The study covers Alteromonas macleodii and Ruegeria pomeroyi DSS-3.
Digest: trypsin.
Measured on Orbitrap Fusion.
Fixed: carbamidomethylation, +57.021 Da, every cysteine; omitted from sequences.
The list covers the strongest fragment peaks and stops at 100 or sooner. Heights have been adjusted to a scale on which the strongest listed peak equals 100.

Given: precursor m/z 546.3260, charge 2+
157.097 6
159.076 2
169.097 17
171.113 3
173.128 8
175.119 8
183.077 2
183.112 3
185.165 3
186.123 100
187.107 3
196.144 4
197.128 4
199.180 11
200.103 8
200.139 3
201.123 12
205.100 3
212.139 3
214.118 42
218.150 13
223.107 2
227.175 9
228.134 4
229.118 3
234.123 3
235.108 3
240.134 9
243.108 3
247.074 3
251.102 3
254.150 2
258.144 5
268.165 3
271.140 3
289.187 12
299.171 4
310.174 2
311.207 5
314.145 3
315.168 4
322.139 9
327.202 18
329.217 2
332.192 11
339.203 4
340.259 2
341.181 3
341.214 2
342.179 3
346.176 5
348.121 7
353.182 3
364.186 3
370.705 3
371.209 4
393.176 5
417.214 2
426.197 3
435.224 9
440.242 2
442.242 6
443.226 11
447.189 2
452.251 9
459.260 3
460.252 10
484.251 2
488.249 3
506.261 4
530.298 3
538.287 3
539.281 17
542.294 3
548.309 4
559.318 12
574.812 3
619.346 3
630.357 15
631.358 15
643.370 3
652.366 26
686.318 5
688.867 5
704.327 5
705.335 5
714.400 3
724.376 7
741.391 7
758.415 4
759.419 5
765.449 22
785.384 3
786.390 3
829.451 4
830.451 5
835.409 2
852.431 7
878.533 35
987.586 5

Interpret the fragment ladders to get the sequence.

The neutral mass of the precursor (m/z 546.3260, 2+) is 1090.637 Da.

y-ion ladder, read starting at the C-terminus, from H2O plus a proton (19.018):
y2 218.150: +199.132 = possibly A + K (order not shown)
y3 289.187: +71.037 = A
y4 452.251: +163.064 = Y
y5 539.281: +87.030 = S
y6 652.366: +113.085 = L/I
y7 765.449: +113.083 = L/I
y8 878.533: +113.084 = L/I
Mass difference, last y ion to MH+: 213.11 = possibly G + R, or N + V (order not shown)

Series: b; read from: N-terminus; start: a proton (1.007):
b2 214.118: +213.111 = possibly G + R, or N + V (order not shown)
b3 327.202: +113.084 = L/I

Partial sequence: [213.111]LLLSYA[199.132]. I and L are not distinguished.

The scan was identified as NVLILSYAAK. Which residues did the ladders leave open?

- NV: calculated 213.111, observed 213.111
- AK: calculated 199.132, observed 199.132
Total: 1090.639 Da calculated, 1090.637 Da from the precursor.

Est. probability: 99%
Marked peaks: a2+ at 186.123 | int(LI-CO) at 199.180 | y2-H2O+ at 200.139 | y2-NH3+ at 201.123 | b2+ at 214.118 | y2+ at 218.150 | int(SY-CO) at 223.107 | int(LI) at 227.175 | int(YA) at 235.108 | int(SY) at 251.102 | y3+ at 289.187 | b3-NH3+ at 310.174 | int(SYA) at 322.139 | b3+ at 327.202 | int(LIL) at 340.259 | int(LSY-H2O) at 346.176 | int(LSY) at 364.186 | int(SYAA) at 393.176 | y4-NH3+ at 435.224 | y4+ at 452.251 | y5+ at 539.281 | y6+ at 652.366 | y7+ at 765.449 | y8+ at 878.533